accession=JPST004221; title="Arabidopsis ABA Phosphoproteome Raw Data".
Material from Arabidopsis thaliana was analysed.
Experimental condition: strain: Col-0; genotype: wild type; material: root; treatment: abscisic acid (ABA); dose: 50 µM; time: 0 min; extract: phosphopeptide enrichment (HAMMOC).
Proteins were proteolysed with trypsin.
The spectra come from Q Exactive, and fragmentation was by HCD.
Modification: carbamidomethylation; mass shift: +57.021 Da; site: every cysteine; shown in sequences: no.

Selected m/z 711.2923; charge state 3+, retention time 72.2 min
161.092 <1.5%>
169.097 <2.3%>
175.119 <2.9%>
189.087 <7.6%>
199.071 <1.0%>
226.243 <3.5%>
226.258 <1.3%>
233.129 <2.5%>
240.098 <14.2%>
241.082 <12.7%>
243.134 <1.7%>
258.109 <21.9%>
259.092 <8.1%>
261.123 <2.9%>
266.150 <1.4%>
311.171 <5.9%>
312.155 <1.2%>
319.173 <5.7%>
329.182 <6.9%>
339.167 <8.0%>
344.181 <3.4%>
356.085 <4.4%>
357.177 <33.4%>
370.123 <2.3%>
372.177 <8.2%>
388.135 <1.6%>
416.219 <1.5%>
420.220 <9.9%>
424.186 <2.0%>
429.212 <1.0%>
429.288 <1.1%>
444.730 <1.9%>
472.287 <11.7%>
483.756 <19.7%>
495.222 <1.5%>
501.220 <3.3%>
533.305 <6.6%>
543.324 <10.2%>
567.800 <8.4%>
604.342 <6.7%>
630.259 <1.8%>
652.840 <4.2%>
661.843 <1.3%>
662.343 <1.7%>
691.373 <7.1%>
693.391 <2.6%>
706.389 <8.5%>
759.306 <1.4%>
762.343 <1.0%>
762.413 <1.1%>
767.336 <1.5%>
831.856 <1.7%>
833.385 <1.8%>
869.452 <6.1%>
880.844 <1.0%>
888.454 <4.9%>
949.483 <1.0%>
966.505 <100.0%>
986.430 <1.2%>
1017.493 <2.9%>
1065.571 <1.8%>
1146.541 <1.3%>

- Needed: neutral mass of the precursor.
  By the relation M = (m/z − 1.00728) × 3, M is 2130.855 Da.

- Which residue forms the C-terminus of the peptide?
  It is arginine (R).

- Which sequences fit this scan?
  [+42.0106]-SEIEEEEEEGS[+79.9663]ASAITGSR - 0.99

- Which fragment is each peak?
  241.082 [b2-H2O]; 420.220 [y4]; 372.177 [b3]; 259.092 [b2]; 691.373 [y7]; 604.342 [y6]; 533.305 [y5]; 319.173 [y3]; 888.454 [y10-H3PO4]; 344.181 [a3]; 501.220 [b4]; 175.119 [y1]; 1017.493 [y11-H3PO4]; 370.123 [internal-EEE-H2O]; 444.730 [y10-H3PO4^2+]; 630.259 [b5]; 831.856 [y16-H3PO4^2+]; 388.135 [internal-EEE]; 416.219 [y9-H3PO4^2+]; 767.336 [y15-H3PO4^2+]; 759.306 [b6]; 1146.541 [y12-H3PO4]; 986.430 [y10]; 762.413 [y8]; 880.844 [y16^2+]

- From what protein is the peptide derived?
  Uncharacterized protein At4g15545 (At4g15545, Q93W28), residues 2 to 20; it is shared, with other genes numbering 1.

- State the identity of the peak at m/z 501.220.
  At m/z 501.220: b4, corresponding to the first 4 residues (SEIE), charge 1+.

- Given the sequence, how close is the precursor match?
  Error +3.4 ppm vs. calculated m/z 711.2899.